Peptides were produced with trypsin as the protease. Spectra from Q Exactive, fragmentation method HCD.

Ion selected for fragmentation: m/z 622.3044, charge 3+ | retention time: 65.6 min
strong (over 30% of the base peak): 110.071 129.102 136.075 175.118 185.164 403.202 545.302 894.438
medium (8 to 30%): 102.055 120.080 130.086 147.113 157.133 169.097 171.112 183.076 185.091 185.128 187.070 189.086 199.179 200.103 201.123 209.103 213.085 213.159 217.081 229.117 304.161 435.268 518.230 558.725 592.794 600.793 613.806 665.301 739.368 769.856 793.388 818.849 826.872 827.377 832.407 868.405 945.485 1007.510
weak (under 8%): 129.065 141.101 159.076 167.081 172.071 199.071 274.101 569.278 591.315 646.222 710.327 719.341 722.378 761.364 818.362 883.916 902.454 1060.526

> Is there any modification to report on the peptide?
No modification to report.

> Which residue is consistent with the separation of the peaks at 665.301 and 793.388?
Gap of 128.087 observed, consistent with residue mass 128.095 for lysine (K).

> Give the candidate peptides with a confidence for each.
VLDTNGEEITKFDNNR
Probability: 0.99
Alternatives: none found

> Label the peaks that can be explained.
immonium E: 102.055
immonium F: 120.080
y1+: 175.118
a2+: 185.164
b2+: 213.159
y3+: 403.202
y4+: 518.230
y5+: 665.301
y12-NH3++: 710.327
y6+: 793.388
y14-NH3++: 818.362
y14++: 826.872
y14++ iso1: 827.377
y7+: 894.438
y8+: 1007.510